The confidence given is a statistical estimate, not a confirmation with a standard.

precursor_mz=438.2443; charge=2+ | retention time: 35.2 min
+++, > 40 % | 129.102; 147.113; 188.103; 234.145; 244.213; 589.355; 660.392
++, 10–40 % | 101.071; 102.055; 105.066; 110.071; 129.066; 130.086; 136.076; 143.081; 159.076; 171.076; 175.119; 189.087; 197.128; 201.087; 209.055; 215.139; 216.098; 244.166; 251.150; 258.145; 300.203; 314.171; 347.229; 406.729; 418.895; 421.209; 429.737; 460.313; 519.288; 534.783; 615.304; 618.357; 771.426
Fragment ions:
* 147.113 = y1
* 234.145 = y2
* 347.229 = y3
* 460.313 = y4
* 589.355 = y5
* 660.392 = y6
* 216.098 = b2
* 129.102 = y1-H2O
* 130.086 = y1-NH3
* 188.103 = a2
* 314.171 = AEL internal
* 102.055 = immonium E
Proposed peptides:
- NTAELLSK, 0.99
Theoretical neutral mass: 874.4760 Da | Cleavages seen: 6 of 7 | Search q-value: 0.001 | Neutral mass: 874.474 Da | Order not shown by the fragments: N1-T2

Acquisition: The specimen is from Entamoeba histolytica HM-1:IMSS. Experimental condition: strain: HM-1:IMSS; material: trophozoites; genotype: empty vector (pEhEx-HA mock); treatment: DSP crosslinking; medium: BIS medium; extract: anti-HA co-immunoprecipitation eluate. Cleavage enzyme: trypsin. Spectra from Orbitrap Fusion Lumos.